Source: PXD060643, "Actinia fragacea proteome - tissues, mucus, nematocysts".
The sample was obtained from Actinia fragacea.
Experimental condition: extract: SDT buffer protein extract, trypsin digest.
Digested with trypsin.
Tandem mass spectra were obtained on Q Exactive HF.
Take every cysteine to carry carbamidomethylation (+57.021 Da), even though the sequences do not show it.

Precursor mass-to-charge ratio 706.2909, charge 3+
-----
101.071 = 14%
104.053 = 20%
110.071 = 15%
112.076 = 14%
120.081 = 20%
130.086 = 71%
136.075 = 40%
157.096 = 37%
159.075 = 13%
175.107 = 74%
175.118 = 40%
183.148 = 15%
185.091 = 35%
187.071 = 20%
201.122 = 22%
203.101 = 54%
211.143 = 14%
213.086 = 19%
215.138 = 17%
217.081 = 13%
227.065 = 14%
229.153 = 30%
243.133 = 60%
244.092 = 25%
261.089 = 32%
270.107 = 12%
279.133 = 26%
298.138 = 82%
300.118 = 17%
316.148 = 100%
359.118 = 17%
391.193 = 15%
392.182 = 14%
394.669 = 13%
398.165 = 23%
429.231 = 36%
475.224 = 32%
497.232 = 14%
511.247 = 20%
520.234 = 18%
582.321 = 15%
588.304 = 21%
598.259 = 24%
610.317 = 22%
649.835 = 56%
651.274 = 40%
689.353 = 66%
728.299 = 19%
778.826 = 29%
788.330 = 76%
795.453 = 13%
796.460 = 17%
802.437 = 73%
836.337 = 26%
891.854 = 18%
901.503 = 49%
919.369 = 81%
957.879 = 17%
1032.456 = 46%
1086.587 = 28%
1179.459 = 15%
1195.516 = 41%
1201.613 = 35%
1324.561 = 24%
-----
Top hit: TTDQDTMEYIMHMETDR
Est. probability: 0.99
Modified residues: none; Chemical formula: C85H133N23O34S3; Monoisotopic mass: 2115.8547 Da; Error: -1.8 ppm; From protein: THAP domain-containing protein 4-like (LOC116291169, A0A6P8HNA9); Position in protein: 157-173; Residues whose order the peaks leave open: D3-Q4, T15-D16
Explained peaks:
-----
101.071 = 14% (immonium Q)
104.053 = 20% (immonium M)
110.071 = 15% (immonium H)
112.076 = 14% (unknown)
120.081 = 20% (unknown)
130.086 = 71% (unknown)
136.075 = 40% (immonium Y)
157.096 = 37% (unknown)
159.075 = 13% (unknown)
175.107 = 74% (a2)
175.118 = 40% (y1)
183.148 = 15% (unknown)
185.091 = 35% (b2-H2O)
187.071 = 20% (unknown)
201.122 = 22% (unknown)
203.101 = 54% (b2)
211.143 = 14% (unknown)
213.086 = 19% (unknown)
215.138 = 17% (unknown)
217.081 = 13% (unknown)
227.065 = 14% (unknown)
229.153 = 30% (unknown)
243.133 = 60% (unknown)
244.092 = 25% (unknown)
261.089 = 32% (unknown)
270.107 = 12% (unknown)
279.133 = 26% (unknown)
298.138 = 82% (unknown)
300.118 = 17% (b3-H2O)
316.148 = 100% (unknown)
359.118 = 17% (internal DQD)
391.193 = 15% (y3)
392.182 = 14% (unknown)
394.669 = 13% (y6(2+))
398.165 = 23% (unknown)
429.231 = 36% (unknown)
475.224 = 32% (unknown)
497.232 = 14% (unknown)
511.247 = 20% (unknown)
520.234 = 18% (y4)
582.321 = 15% (unknown)
588.304 = 21% (unknown)
598.259 = 24% (y9(2+))
610.317 = 22% (unknown)
649.835 = 56% (unknown)
651.274 = 40% (y5)
689.353 = 66% (unknown)
728.299 = 19% (y11(2+))
778.826 = 29% (y12(2+))
788.330 = 76% (y6)
795.453 = 13% (unknown)
796.460 = 17% (unknown)
802.437 = 73% (unknown)
836.337 = 26% (y13(2+))
891.854 = 18% (y14-NH3(2+))
901.503 = 49% (unknown)
919.369 = 81% (y7)
957.879 = 17% (y15(2+))
1032.456 = 46% (y8)
1086.587 = 28% (unknown)
1179.459 = 15% (unknown)
1195.516 = 41% (y9)
1201.613 = 35% (unknown)
1324.561 = 24% (y10)
-----